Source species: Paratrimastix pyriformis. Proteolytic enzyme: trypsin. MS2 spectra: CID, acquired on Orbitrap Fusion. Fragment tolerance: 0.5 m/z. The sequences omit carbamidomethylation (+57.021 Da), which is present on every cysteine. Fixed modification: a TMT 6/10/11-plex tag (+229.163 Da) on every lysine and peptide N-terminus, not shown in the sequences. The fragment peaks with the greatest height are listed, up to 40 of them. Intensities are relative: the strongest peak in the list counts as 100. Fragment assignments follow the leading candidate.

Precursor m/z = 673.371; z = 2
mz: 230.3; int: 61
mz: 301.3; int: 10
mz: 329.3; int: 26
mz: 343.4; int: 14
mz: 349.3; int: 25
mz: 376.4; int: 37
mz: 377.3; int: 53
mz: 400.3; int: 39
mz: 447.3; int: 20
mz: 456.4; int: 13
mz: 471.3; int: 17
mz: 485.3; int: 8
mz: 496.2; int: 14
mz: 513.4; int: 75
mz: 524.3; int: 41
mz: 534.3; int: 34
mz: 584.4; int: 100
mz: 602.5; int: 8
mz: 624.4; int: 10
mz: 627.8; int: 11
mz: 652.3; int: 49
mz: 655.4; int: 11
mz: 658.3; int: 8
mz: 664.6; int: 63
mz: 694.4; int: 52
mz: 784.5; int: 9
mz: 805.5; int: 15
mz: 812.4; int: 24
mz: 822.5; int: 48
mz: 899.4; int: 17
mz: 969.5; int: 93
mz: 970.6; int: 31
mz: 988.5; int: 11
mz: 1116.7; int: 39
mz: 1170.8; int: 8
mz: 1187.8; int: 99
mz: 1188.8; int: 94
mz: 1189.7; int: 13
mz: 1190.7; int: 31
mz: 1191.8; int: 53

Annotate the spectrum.
969.5 [y6], 664.6 [precursor-H2O^2+], 377.3 [b1], 694.4 [y4], 652.3 [b3], 822.5 [y5], 524.3 [b2], 376.4 [y1], 534.3 [y3], 970.6 [y6 13C], 349.3 [a1], 812.4 [b4], 447.3 [y2], 899.4 [b5], 805.5 [y5-NH3], 496.2 [a2], 624.4 [a3], 485.3 [y6^2+]

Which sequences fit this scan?
#1 FFQCSAK (99%)

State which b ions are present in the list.
b1, b2, b3, b4 and b5.

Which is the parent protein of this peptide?
Ras-related protein RAB1BV (PAPYR_5738, A0ABQ8UM17), residues 147 to 153.